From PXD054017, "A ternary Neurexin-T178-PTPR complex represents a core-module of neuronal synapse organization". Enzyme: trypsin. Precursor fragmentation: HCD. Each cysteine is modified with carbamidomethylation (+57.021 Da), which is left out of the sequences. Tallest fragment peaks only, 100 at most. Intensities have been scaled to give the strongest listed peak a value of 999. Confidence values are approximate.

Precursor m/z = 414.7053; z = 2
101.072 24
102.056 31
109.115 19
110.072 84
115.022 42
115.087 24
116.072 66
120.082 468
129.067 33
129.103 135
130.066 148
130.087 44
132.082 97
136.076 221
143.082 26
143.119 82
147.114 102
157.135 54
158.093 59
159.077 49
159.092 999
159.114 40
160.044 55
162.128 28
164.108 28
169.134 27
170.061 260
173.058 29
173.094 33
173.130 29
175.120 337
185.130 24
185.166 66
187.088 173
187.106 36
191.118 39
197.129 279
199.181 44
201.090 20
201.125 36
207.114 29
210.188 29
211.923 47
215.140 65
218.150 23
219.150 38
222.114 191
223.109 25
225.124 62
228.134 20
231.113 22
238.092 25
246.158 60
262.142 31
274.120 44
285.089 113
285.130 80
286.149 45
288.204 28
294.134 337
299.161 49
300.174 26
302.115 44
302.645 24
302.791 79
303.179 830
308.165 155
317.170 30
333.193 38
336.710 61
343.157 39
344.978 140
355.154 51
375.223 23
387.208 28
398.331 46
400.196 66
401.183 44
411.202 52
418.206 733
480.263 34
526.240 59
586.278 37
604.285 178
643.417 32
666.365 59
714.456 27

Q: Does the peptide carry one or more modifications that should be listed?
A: Yes, this peptide has cyclisation to pyroglutamate on the N-terminus.

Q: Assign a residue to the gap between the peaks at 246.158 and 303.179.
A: The interval measures 57.021 and matches glycine (G), residue mass 57.021.

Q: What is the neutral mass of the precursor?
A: 827.396 Da, where the mass equals 2 times (m/z − 1.00728).

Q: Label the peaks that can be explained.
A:
* 175.120 = y1 +R
* 246.158 = y2 +A
* 303.179 = y3 +G
* 418.206 = y4 +D
* 604.285 = y5 +W
* 302.645 = y5++
* 225.124 = b2 +[-17.0265]-QL
* 411.202 = b3 +W
* 526.240 = b4 +D
* 158.093 = y1-NH3
* 286.149 = y3-NH3
* 400.196 = y4-H2O
* 401.183 = y4-NH3
* 201.090 = y4-NH3++
* 586.278 = y5-H2O
* 294.134 = y5-NH3++
* 207.114 = b2-H2O
* 197.129 = a2
* 129.067 = int GA
* 173.058 = int DG
* 274.120 = int WD-CO
* 300.174 = int LW
* 302.115 = int WD
* 101.072 = imm. Q
* 159.092 = imm. W

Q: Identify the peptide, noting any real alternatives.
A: [-17.0265]-QLWDGAR
Confidence: 99%

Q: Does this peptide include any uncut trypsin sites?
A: No missed sites.

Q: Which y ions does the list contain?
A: y1, y2, y3, y4 and y5.